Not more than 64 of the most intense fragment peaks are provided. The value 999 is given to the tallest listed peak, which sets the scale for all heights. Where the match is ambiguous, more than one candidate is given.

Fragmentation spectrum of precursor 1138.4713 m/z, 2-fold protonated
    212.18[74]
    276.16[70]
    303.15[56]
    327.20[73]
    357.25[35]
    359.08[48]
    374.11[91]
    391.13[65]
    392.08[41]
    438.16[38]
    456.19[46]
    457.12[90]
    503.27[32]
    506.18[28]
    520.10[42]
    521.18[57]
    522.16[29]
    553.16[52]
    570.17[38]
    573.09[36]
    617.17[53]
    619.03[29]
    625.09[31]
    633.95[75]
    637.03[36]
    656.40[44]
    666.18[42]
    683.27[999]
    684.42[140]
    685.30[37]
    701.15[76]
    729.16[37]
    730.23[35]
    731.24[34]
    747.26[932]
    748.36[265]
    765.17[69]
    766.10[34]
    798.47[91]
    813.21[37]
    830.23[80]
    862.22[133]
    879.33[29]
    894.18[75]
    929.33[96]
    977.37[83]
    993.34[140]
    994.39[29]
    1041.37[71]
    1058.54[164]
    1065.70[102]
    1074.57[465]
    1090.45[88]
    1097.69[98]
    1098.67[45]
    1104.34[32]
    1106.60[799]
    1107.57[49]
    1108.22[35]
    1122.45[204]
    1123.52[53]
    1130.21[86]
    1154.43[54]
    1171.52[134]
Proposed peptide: KM(ox)DENMEFLEMDPEM(ox)AQR
How sure: very high, 99%
Modifications: oxidation on M2 and oxidation on M15
Bond coverage: 13 of 17
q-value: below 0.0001
From protein: Vegetative protein 296 (sufC, P80866)
Organism: Bacillus subtilis
Neutral mass: 2274.928 Da
Order taken from the database: N5-M6, P13-E14, M15-A16, Q17-R18
Marked peaks:
303.15 → y2
521.18 → y4
747.26 → y6
862.22 → y7
993.34 → y8
1122.45 → y9
1074.57 → y17(2+)
276.16 → b2
391.13 → b3
520.10 → b4
765.17 → b6
894.18 → b7
1041.37 → b8
1154.43 → b9
729.16 → y6-18
1104.34 → y9-18
617.17 → b5-17
374.11 → y3 or b3-17
1130.21 → precursor-17(2+)
748.36 → y6 M+1
766.10 → b6 M+1
994.39 → y8 M+1
1123.52 → y9 M+1

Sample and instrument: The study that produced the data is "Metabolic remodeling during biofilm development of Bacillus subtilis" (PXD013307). Species of origin: Bacillus subtilis subsp. subtilis NCIB 3610 = ATCC 6051 = DSM 10. Recorded for this sample: strain: NCIB 3610; material: pellicle biofilm cells; time: 28 h. Digestion enzyme: trypsin. The spectra were recorded with HCD fragmentation. MS2 resolution: low (0.5 m/z tolerance).